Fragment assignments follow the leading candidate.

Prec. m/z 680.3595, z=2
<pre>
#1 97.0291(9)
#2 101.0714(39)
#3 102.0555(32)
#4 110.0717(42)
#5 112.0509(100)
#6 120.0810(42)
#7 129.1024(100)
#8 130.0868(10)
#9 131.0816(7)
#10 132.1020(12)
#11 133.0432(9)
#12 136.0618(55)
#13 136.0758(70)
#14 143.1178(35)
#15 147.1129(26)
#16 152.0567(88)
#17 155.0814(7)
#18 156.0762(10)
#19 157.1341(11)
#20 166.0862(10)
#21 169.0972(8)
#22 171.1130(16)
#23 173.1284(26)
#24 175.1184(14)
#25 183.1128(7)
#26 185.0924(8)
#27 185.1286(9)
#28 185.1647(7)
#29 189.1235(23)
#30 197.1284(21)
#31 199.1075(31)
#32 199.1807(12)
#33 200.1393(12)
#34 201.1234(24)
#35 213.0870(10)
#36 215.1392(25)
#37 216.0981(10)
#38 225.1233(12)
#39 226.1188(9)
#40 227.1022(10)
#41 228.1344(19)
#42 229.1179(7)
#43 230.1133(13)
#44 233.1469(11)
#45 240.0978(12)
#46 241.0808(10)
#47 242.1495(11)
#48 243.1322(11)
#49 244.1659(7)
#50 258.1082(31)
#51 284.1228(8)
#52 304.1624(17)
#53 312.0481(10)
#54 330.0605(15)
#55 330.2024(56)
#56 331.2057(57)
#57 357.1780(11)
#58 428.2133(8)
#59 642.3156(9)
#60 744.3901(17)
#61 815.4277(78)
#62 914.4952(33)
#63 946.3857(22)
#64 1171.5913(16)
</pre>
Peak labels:
immonium Q: 101.0714
immonium E: 102.0555
y2-H2O: 171.1130
y2: 189.1235
y4-H2O: 428.2133
b7: 744.3901
b8: 815.4277
b9: 914.4952
b11: 1171.5913
Proposed peptide: KLDNTTAAVQELG, 0.80; alternatively something else, 0.20

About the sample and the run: Species of origin: Mus musculus. Experimental condition: strain: NOD; material: pancreatic islets. Peptides were generated by digestion with trypsin. Analysis was carried out on timsTOF. The software merged each recognised isotope cluster into one peak at charge 1.